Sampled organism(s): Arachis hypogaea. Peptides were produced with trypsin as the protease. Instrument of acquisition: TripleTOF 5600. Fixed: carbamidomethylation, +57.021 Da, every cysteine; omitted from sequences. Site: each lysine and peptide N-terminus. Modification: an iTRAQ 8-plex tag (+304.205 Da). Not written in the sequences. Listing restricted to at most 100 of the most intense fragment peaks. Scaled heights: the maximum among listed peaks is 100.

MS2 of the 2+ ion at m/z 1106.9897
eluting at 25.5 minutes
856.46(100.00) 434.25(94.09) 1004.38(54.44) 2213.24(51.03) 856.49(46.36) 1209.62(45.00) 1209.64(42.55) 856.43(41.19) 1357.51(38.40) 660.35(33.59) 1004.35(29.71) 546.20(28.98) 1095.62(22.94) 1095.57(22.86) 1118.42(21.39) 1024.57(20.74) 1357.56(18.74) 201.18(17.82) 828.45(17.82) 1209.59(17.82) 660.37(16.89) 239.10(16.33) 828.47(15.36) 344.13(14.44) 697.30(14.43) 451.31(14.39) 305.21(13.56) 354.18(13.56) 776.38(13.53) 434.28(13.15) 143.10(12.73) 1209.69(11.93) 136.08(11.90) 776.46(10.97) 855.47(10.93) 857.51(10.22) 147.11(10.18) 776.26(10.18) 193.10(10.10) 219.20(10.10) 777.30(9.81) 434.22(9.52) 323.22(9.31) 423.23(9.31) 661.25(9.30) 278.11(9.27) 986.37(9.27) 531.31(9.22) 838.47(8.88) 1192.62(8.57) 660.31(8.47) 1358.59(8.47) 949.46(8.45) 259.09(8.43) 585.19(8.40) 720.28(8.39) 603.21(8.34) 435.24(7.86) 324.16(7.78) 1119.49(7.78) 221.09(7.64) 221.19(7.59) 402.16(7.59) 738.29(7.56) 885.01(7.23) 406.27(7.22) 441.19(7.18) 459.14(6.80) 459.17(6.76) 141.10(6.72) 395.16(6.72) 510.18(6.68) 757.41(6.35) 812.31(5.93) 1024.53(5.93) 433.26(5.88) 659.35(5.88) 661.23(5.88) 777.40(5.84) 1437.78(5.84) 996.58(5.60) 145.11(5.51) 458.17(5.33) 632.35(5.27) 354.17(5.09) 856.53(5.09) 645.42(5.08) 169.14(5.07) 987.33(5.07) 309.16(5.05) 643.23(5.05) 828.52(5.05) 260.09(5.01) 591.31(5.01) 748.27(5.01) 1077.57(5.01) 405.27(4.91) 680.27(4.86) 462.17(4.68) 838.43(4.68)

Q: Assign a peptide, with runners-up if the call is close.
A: EPEPVPAANPMDN(deam)SGYGY (prob. 0.95)

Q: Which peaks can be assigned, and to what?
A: b5 (856.46), b1 (434.25), y9 (1004.38), b9 (1209.64), b3 (660.35), b8 (1095.62), y10 (1118.42), b7 (1024.57), y13 (1357.56), y2 (239.10), int(PMD) (344.13), whole tag (305.21), int(PAAN) (354.18), Y immonium (136.08), int(PEPV) (423.23), y6 (661.25), y9-H2O (986.37), b2 (531.31), b5-H2O (838.47), b9-NH3 (1192.62), int(PMDN(deam)SG) (603.21), int(PEP) (324.16), y3 (402.16), a1 (406.27), b4 (757.41), int(NPMD) (458.17), a3 (632.35), y9-NH3 (987.33), y6-H2O (643.23), int(N(deam)SG) (260.09), b8-H2O (1077.57)

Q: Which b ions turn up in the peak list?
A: b1, b2, b3, b4, b5, b7, b8 and b9.